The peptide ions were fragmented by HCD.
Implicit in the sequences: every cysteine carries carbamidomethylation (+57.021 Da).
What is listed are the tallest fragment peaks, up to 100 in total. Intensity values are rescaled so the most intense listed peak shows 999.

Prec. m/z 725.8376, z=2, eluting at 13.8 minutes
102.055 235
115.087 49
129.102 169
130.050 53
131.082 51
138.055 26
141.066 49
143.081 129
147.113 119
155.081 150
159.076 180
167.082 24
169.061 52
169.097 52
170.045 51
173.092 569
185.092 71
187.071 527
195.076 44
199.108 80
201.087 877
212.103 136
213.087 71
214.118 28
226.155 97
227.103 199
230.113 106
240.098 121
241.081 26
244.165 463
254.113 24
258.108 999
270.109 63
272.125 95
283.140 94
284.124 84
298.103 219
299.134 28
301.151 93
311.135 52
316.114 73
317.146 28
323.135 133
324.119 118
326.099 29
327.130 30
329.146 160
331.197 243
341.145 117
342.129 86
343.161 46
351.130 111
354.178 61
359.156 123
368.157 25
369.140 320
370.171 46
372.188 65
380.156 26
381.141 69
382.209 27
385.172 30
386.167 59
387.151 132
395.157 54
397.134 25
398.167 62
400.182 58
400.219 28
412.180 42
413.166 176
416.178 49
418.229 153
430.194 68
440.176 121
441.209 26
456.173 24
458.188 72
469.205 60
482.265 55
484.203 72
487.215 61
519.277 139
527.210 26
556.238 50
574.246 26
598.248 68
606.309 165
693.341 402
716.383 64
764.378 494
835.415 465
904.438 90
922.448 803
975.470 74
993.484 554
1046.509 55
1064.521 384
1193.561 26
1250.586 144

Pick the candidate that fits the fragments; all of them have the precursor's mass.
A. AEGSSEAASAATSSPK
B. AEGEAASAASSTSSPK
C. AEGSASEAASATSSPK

B; AEGEAASAASSTSSPK. b and y ions with a match: 9 for A, 18 for B and 10 for C.

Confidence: 0.99
Annotation: 147.113 y1 | 244.165 y2 | 331.197 y3 | 418.229 y4 | 519.277 y5 | 606.309 y6 | 693.341 y7 | 764.378 y8 | 835.415 y9 | 922.448 y10 | 993.484 y11 | 1064.521 y12 | 1193.561 y13 | 1250.586 y14 | 201.087 b2 | 258.108 b3 | 387.151 b4 | 458.188 b5 | 129.102 y1-H2O | 226.155 y2-H2O | 400.219 y4-H2O | 904.438 y10-H2O | 975.470 y11-H2O | 1046.509 y12-H2O | 240.098 b3-H2O | 369.140 b4-H2O | 440.176 b5-H2O | 598.248 b7-H2O | 173.092 a2 | 230.113 a3 | 359.156 a4 | 430.194 a5 | 115.087 int. AA-CO | 131.082 int. AS-CO | 141.066 int. AS-H2O | 143.081 int. AA | 159.076 int. AS | 167.082 int. SP-H2O | 169.061 int. EG-H2O | 185.092 int. SP | 187.071 int. EG | 254.113 int. EAA-H2O | 272.125 int. EAA | 298.103 int. EGE-H2O | 301.151 int. AASA | 316.114 int. EGE | 317.146 int. SAAS | 329.146 int. GEAA | 102.055 imm(E)